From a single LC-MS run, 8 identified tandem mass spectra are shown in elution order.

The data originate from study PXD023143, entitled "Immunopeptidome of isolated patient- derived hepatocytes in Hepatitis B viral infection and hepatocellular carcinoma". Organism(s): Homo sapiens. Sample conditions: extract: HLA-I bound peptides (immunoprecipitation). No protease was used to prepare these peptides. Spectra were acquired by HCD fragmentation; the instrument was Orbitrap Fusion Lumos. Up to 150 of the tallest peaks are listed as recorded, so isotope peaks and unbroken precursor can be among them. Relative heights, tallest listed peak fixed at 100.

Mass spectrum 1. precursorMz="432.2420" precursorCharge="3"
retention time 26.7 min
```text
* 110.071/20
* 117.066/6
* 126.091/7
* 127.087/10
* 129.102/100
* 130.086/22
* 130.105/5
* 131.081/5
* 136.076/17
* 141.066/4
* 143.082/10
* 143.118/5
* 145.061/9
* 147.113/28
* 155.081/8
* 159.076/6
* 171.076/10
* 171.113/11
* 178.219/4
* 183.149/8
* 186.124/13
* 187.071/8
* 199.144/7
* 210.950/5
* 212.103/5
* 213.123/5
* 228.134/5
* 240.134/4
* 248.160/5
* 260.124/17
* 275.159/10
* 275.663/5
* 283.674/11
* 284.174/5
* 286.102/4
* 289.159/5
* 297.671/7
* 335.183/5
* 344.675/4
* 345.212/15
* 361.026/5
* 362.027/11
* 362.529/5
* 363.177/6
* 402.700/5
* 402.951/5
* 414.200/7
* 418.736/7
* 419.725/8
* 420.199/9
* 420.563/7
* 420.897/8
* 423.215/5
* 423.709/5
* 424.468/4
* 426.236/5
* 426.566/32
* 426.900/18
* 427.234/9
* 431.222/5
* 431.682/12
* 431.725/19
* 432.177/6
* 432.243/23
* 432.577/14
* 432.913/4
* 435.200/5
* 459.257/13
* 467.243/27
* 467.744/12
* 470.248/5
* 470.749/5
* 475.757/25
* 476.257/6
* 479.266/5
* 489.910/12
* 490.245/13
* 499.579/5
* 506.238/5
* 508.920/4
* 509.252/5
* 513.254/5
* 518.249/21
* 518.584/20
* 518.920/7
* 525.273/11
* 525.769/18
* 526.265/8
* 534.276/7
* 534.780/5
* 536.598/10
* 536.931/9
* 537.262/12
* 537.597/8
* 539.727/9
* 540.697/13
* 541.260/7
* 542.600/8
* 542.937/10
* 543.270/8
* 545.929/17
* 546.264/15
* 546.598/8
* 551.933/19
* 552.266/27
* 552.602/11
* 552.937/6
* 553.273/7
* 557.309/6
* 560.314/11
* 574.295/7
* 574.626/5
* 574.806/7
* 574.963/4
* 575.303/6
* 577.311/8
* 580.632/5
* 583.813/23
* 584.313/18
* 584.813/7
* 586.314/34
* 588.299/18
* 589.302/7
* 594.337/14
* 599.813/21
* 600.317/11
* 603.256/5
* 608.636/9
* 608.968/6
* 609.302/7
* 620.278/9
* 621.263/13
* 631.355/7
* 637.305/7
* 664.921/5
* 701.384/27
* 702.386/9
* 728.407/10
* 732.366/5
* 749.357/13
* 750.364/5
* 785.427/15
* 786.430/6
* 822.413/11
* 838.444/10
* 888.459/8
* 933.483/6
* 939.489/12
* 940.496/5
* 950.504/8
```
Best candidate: KVQTHLENPTK [99%]
Peak assignments: 147.11 is y1, 248.16 is y2, 345.21 is y3, 459.26 is y4, 588.30 is y5, 701.38 is y6, 838.44 is y7, 419.73 is y7^2, 939.49 is y8, 470.25 is y8^2, 534.28 is y9^2, 583.81 is y10^2, 594.34 is b5, 297.67 is b5^2, 418.74 is b7^2, 950.50 is b8, 475.76 is b8^2, 574.81 is b10^2, 129.10 is y1-H2O, 130.09 is y1-NH3, 525.27 is y9-H2O^2, 525.77 is y9-NH3^2, 577.31 is b5-NH3, 289.16 is b5-NH3^2, 933.48 is b8-NH3, 467.24 is b8-NH3^2, 426.24 is precursor-H2O^3, 426.57 is precursor-NH3^3, 432.24 is precursor^3, 110.07 is imm H, 130.11 is y1-H2O+i, 426.90 is precursor-NH3^3+i, 427.23 is precursor-NH3^3+2i, 432.58 is precursor^3+i, 432.91 is precursor^3+2i, 467.74 is b8-NH3^2+i, 470.75 is y8^2+i, 476.26 is b8^2+i, 534.78 is y9^2+i, 575.30 is b10^2+i, 584.31 is y10^2+i, 584.81 is y10^2+2i, 589.30 is y5+i, 702.39 is y6+i, 940.50 is y8+i

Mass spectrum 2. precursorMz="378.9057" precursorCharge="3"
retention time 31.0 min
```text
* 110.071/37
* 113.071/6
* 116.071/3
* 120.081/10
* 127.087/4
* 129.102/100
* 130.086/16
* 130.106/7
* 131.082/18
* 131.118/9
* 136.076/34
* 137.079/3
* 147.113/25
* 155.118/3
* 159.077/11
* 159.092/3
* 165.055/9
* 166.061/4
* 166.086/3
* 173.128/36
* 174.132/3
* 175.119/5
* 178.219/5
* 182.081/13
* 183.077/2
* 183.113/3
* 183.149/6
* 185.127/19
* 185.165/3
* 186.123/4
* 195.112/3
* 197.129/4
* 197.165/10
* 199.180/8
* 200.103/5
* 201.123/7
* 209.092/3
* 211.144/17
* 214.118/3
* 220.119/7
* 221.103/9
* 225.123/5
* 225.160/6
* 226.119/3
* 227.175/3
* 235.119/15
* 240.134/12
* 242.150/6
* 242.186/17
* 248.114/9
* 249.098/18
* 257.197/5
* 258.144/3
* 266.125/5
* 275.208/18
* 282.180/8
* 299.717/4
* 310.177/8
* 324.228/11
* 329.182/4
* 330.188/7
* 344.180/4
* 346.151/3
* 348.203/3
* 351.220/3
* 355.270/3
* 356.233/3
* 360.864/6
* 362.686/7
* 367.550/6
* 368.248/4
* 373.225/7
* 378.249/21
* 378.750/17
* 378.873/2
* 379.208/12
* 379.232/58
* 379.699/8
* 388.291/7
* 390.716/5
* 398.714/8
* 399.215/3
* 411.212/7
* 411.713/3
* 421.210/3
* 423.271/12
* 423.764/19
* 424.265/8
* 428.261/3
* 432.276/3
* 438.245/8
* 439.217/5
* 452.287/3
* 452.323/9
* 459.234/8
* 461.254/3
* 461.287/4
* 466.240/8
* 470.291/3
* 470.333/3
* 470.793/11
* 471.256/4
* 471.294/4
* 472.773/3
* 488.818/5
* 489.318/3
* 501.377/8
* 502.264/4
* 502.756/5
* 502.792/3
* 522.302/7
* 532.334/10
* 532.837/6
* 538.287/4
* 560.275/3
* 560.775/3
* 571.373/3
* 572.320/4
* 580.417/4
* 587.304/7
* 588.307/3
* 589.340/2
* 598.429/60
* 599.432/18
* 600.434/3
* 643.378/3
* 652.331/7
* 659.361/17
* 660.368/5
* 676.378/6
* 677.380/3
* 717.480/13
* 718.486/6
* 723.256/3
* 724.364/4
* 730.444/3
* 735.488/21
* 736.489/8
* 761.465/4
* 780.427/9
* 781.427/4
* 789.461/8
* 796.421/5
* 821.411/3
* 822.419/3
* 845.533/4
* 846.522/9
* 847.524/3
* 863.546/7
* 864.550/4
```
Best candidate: ASIQHPLIKK [99%]
Peak assignments: 147.11 is y1, 275.21 is y2, 388.29 is y3, 501.38 is y4, 598.43 is y5, 299.72 is y5^2, 735.49 is y6, 368.25 is y6^2, 863.55 is y7, 432.28 is y7^2, 488.82 is y8^2, 532.33 is y9^2, 159.08 is b2, 129.10 is y1-H2O, 130.09 is y1-NH3, 257.20 is y2-H2O, 846.52 is y7-NH3, 423.76 is y7-NH3^2, 131.08 is a2, 373.23 is precursor-NH3^3, 324.23 is int(PLI), 329.18 is int(SIQ), 348.20 is int(HPL), 355.27 is int(LIK), 379.21 is int(IQH), 452.32 is int(PLIK), 461.29 is int(HPLI), 466.24 is int(SIQH), 110.07 is imm H, 130.11 is y1-H2O+i, 424.27 is y7-NH3^2+i, 489.32 is y8^2+i, 532.84 is y9^2+i, 599.43 is y5+i, 600.43 is y5+2i, 736.49 is y6+i, 847.52 is y7-NH3+i, 864.55 is y7+i

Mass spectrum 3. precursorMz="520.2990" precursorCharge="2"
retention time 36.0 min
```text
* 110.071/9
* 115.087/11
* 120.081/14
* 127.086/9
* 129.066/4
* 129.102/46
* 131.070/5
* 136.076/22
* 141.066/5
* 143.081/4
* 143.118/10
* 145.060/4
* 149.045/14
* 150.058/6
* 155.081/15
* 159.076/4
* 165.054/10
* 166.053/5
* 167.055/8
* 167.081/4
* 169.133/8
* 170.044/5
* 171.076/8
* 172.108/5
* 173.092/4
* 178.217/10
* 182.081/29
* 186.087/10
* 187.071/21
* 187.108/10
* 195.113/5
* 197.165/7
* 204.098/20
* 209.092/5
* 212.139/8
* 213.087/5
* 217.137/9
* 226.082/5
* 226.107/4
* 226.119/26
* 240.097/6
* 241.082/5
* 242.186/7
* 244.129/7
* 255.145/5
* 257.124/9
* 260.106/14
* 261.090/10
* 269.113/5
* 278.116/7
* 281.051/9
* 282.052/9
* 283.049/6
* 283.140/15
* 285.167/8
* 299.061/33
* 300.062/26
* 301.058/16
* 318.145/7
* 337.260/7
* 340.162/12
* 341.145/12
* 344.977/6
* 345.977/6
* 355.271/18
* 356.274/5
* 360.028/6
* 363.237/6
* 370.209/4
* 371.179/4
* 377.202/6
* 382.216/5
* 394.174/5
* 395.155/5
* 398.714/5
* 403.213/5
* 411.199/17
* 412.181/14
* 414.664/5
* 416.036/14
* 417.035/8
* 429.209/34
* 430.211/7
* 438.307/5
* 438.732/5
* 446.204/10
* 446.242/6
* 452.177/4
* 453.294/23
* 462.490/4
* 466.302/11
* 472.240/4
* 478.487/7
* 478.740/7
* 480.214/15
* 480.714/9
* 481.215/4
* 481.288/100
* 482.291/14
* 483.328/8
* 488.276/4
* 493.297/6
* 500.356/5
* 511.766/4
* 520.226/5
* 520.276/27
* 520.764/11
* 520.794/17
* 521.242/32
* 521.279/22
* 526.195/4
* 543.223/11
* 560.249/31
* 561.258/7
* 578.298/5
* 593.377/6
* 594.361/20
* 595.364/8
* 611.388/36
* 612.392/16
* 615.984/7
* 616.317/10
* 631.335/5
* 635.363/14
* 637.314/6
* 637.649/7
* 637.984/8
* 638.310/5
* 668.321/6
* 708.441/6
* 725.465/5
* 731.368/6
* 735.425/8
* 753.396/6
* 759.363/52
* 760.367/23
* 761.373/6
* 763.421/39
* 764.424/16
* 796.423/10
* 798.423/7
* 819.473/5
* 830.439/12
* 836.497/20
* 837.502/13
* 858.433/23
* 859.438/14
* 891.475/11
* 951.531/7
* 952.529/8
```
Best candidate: KLIQQPQNA [99%]
Peak assignments: 204.10 is y2, 429.21 is y4, 242.19 is b2, 355.27 is b3, 483.33 is b4, 611.39 is b5, 708.44 is b6, 836.50 is b7, 186.09 is y2-H2O, 187.07 is y2-NH3, 411.20 is y4-H2O, 412.18 is y4-NH3, 337.26 is b3-H2O, 466.30 is b4-NH3, 593.38 is b5-H2O, 594.36 is b5-NH3, 819.47 is b7-NH3, 356.27 is b3+i, 430.21 is y4+i, 595.36 is b5-NH3+i, 612.39 is b5+i, 837.50 is b7+i
Likely co-fragmented peptide: RQPVPGQQM, charge 2, m/z 520.77; its peaks: 150.06 is y1, 278.12 is y2, 285.17 is b2, 481.29 is b4, 560.25 is y5, 635.36 is b6, 763.42 is b7, 891.48 is b8

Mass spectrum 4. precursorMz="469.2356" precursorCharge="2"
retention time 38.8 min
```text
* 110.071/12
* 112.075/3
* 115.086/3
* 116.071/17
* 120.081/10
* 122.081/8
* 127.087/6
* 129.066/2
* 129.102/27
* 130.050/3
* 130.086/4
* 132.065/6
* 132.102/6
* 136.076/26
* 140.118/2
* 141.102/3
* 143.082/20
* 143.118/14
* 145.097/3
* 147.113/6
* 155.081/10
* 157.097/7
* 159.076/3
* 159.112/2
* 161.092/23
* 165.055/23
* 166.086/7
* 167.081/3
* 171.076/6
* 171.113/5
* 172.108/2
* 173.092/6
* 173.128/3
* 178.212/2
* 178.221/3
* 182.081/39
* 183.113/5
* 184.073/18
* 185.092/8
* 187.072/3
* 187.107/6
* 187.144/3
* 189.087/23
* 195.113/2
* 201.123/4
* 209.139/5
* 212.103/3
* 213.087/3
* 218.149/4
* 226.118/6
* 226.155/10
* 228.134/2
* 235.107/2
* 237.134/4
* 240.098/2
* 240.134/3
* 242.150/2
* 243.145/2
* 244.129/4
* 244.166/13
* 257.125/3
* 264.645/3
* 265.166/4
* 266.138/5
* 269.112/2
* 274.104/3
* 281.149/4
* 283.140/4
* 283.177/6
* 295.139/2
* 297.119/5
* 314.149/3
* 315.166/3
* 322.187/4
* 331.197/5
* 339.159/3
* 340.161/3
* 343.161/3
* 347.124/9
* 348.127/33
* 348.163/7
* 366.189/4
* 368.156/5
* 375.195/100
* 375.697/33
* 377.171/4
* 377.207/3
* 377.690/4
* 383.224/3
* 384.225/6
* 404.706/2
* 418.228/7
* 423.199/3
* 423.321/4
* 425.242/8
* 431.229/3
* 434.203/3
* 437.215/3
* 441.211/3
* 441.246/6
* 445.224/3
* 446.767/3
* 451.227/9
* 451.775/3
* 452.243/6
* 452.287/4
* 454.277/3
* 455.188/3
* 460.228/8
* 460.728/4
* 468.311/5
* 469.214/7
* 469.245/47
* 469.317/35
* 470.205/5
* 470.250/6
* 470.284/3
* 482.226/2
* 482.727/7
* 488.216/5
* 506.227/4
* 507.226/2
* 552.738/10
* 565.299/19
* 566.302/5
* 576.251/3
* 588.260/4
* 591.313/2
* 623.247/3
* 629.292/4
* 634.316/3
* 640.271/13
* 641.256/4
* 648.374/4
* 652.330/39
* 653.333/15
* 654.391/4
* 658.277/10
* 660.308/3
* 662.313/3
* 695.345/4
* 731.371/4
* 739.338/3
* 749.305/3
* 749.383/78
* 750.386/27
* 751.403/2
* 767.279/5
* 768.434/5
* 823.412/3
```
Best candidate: STPSFSSPK [99%]
Peak assignments: 147.11 is y1, 244.17 is y2, 331.20 is y3, 418.23 is y4, 565.30 is y5, 652.33 is y6, 749.38 is y7, 375.20 is y7^2, 189.09 is b2, 129.10 is y1-H2O, 130.09 is y1-NH3, 226.16 is y2-H2O, 634.32 is y6-H2O, 731.37 is y7-H2O, 366.19 is y7-H2O^2, 171.08 is b2-H2O, 161.09 is a2, 460.23 is precursor-H2O^2, 506.23 is int(PSFSS), 120.08 is imm F, 375.70 is y7^2+i, 460.73 is precursor-H2O^2+i, 507.23 is int(PSFSS)+i, 566.30 is y5+i, 653.33 is y6+i, 750.39 is y7+i

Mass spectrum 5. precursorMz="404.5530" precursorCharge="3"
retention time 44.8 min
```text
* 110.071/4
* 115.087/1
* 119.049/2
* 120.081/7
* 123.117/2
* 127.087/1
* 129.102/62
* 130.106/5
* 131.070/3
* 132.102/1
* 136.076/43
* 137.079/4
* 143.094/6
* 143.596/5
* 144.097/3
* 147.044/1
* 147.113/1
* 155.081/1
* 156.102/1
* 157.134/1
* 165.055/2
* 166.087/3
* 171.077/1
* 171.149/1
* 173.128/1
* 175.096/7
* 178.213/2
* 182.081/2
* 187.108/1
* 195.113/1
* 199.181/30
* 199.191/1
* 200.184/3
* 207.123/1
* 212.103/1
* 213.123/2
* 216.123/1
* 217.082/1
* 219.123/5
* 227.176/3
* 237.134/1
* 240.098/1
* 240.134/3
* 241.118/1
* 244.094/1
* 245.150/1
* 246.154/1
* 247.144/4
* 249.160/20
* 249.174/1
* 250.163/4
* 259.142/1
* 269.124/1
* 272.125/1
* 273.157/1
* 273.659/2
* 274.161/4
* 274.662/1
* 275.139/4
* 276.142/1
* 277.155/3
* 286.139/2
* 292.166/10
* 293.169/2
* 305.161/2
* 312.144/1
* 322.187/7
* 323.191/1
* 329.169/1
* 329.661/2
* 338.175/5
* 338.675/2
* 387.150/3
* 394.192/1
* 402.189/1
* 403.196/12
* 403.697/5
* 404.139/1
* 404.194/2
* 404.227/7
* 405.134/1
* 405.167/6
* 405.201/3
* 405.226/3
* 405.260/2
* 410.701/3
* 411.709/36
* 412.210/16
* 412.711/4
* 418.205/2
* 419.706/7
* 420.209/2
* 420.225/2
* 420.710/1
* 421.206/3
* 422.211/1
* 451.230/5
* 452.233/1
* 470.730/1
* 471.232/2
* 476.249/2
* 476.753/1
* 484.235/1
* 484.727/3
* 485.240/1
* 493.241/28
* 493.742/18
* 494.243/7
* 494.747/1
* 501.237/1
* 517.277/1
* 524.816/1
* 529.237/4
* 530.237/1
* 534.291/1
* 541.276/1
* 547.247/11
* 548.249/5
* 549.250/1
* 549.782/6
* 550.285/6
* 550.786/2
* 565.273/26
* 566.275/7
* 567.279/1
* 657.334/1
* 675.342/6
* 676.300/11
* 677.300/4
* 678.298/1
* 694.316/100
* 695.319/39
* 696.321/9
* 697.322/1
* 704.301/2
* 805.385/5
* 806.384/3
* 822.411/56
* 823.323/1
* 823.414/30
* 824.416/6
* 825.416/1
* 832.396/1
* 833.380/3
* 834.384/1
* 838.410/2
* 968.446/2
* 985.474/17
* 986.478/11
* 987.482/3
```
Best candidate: IIYKENERF [99%]
Peak assignments: 166.09 is y1, 322.19 is y2, 451.23 is y3, 565.27 is y4, 694.32 is y5, 822.41 is y6, 411.71 is y6^2, 985.47 is y7, 493.24 is y7^2, 549.78 is y8^2, 227.18 is b2, 305.16 is y2-NH3, 676.30 is y5-H2O, 805.39 is y6-NH3, 968.45 is y7-NH3, 484.24 is y7-H2O^2, 484.73 is y7-NH3^2, 199.18 is a2, 244.09 is int(EN), 249.16 is int(IY-CO), 277.16 is int(IY), 292.17 is int(YK), 403.20 is int(YKE-H2O), 421.21 is int(YKE), 529.24 is int(ENER), 534.29 is int(IYKE), 120.08 is imm F, 136.08 is imm Y, 137.08 is imm Y+i, 200.18 is a2+i, 250.16 is int(IY-CO)+i, 293.17 is int(YK)+i, 323.19 is y2+i, 412.21 is y6^2+i, 412.71 is y6^2+2i, 422.21 is int(YKE)+i, 452.23 is y3+i, 493.74 is y7^2+i, 494.24 is y7^2+2i, 494.75 is y7^2+3i, 530.24 is int(ENER)+i, 550.29 is y8^2+i, 550.79 is y8^2+2i, 566.28 is y4+i, 567.28 is y4+2i, 677.30 is y5-H2O+i, 678.30 is y5-H2O+2i, 695.32 is y5+i, 696.32 is y5+2i, 697.32 is y5+3i, 806.38 is y6-NH3+i, 823.41 is y6+i, 824.42 is y6+2i, 825.42 is y6+3i, 986.48 is y7+i, 987.48 is y7+2i

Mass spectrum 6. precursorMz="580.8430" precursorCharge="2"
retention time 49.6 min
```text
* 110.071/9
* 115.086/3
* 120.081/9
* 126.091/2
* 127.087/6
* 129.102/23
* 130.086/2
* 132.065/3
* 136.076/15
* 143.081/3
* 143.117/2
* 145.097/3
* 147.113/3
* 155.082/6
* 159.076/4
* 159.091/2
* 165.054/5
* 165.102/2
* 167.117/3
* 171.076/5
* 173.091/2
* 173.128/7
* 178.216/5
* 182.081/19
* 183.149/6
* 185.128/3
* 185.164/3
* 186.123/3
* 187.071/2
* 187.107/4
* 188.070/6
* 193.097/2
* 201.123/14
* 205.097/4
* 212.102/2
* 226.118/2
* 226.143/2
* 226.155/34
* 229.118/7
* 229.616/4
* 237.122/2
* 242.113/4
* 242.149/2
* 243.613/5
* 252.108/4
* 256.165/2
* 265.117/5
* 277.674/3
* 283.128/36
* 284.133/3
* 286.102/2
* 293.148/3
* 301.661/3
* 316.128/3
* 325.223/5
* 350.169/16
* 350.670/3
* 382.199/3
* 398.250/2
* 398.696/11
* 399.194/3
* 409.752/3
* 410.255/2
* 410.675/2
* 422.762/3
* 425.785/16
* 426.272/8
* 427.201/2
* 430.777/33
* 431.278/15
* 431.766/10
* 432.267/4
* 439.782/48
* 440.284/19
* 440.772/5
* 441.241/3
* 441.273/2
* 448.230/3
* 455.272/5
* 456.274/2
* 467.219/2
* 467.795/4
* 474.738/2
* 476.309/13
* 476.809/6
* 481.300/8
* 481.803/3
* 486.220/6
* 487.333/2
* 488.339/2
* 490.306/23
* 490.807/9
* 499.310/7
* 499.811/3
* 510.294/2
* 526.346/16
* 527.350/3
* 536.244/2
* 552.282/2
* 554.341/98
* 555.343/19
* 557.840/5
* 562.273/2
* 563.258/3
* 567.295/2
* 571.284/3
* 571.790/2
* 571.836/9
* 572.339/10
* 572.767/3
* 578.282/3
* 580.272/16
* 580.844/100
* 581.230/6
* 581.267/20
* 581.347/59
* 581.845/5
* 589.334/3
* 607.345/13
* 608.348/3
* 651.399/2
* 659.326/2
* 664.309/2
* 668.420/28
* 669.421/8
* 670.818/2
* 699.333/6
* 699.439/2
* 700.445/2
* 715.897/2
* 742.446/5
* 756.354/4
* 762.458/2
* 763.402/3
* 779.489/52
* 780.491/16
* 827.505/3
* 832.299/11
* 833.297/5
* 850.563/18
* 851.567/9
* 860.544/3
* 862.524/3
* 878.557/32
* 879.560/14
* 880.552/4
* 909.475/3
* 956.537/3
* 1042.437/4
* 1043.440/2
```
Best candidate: RIQGVPKVTY [99%]
Peak assignments: 182.08 is y1, 283.13 is y2, 382.20 is y3, 510.29 is y4, 607.35 is y5, 398.25 is b3, 455.27 is b4, 554.34 is b5, 277.67 is b5^2, 651.40 is b6, 779.49 is b7, 878.56 is b8, 439.78 is b8^2, 490.31 is b9^2, 265.12 is y2-H2O, 589.33 is y5-H2O, 762.46 is b7-NH3, 860.54 is b8-H2O, 430.78 is b8-H2O^2, 481.30 is b9-H2O^2, 526.35 is a5, 850.56 is a8, 571.84 is precursor-H2O^2, 580.84 is precursor^2, 173.13 is int(VT-CO), 201.12 is int(VT), 226.16 is int(PK), 242.15 is int(IQ), 325.22 is int(VPK), 426.27 is int(PKVT), 136.08 is imm Y, 284.13 is y2+i, 431.28 is b8-H2O^2+i, 440.28 is b8^2+i, 456.27 is b4+i, 481.80 is b9-H2O^2+i, 490.81 is b9^2+i, 527.35 is a5+i, 555.34 is b5+i, 572.34 is precursor-H2O^2+i, 581.35 is precursor^2+i, 581.85 is precursor^2+2i, 608.35 is y5+i, 780.49 is b7+i, 851.57 is a8+i, 879.56 is b8+i

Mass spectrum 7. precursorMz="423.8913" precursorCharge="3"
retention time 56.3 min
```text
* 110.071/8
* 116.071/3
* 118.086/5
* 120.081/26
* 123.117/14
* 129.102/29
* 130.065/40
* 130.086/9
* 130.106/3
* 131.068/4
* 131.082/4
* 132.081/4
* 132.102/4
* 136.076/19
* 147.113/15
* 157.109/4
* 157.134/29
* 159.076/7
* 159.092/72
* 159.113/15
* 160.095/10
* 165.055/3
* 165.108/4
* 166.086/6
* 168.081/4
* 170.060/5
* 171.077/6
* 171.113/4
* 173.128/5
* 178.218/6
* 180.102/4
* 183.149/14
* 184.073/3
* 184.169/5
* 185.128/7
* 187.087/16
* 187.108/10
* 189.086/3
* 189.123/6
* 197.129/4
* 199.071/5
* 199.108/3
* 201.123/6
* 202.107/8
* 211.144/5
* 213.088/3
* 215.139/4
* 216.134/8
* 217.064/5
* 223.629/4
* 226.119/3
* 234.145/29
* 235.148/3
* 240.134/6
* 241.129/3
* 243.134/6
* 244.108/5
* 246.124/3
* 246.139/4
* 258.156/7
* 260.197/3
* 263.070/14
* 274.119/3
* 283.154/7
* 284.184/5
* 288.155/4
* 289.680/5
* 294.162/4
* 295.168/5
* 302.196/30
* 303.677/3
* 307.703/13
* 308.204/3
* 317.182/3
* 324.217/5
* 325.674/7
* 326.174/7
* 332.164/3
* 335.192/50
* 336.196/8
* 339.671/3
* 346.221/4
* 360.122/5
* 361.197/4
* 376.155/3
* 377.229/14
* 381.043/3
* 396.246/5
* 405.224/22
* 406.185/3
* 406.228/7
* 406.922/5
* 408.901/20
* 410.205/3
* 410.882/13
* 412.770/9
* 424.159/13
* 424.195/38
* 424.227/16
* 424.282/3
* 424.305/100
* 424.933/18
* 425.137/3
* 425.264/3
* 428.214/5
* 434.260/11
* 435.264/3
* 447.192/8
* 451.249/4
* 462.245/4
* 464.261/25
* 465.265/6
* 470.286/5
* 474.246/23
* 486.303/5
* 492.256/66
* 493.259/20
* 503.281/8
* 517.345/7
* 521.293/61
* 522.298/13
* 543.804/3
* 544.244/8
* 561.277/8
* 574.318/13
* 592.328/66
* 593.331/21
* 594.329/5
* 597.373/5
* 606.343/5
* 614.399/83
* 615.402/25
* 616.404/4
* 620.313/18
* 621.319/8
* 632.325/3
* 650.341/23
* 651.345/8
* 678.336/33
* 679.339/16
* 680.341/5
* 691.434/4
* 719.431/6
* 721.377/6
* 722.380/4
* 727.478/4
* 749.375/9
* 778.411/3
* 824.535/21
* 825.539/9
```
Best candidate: RTFSWASVTSK [99%]
Peak assignments: 147.11 is y1, 234.15 is y2, 335.19 is y3, 434.26 is y4, 521.29 is y5, 592.33 is y6, 778.41 is y7, 258.16 is b2, 405.22 is b3, 492.26 is b4, 678.34 is b5, 339.67 is b5^2, 749.38 is b6, 129.10 is y1-H2O, 130.09 is y1-NH3, 216.13 is y2-H2O, 317.18 is y3-H2O, 503.28 is y5-H2O, 574.32 is y6-H2O, 288.16 is y6-NH3^2, 241.13 is b2-NH3, 474.25 is b4-H2O, 377.23 is a3, 464.26 is a4, 650.34 is a5, 721.38 is a6, 131.08 is int(AS-CO), 159.08 is int(AS), 159.11 is int(SV-CO), 171.08 is int(TS-H2O), 173.13 is int(VT-CO), 187.11 is int(SV), 189.09 is int(TS), 201.12 is int(VT), 246.12 is int(SW-CO), 274.12 is int(SW), 120.08 is imm F, 130.11 is y1-H2O+i, 235.15 is y2+i, 336.20 is y3+i, 406.23 is b3+i, 435.26 is y4+i, 465.27 is a4+i, 493.26 is b4+i, 522.30 is y5+i, 593.33 is y6+i, 651.35 is a5+i, 679.34 is b5+i, 680.34 is b5+2i, 722.38 is a6+i

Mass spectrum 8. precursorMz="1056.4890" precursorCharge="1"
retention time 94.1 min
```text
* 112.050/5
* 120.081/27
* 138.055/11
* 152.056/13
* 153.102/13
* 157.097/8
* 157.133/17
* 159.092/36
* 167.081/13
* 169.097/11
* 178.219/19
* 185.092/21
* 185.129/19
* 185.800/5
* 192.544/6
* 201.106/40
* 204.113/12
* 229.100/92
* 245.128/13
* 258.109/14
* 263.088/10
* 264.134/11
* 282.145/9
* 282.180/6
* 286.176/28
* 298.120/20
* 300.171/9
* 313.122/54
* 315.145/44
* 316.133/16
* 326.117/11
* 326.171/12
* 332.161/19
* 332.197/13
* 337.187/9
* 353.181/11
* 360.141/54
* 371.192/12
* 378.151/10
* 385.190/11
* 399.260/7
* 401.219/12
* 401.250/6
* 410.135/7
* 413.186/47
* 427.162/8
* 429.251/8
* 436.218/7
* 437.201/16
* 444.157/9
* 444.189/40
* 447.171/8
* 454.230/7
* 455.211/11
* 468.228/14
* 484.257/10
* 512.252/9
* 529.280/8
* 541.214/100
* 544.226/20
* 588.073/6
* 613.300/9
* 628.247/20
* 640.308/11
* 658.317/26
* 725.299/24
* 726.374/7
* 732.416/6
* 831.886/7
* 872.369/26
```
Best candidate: AIFPSPMMY [99%]
Peak assignments: 313.12 is y2, 444.16 is y3, 541.21 is y4, 628.25 is y5, 725.30 is y6, 872.37 is y7, 185.13 is b2, 332.20 is b3, 429.25 is b4, 157.13 is a2, 264.13 is int(PSP-H2O), 282.15 is int(PSP), 298.12 is int(SPM-H2O), 316.13 is int(SPM), 332.16 is int(FPS), 360.14 is int(PMM), 413.19 is int(PSPM), 447.17 is int(SPMM), 544.23 is int(PSPMM), 120.08 is imm F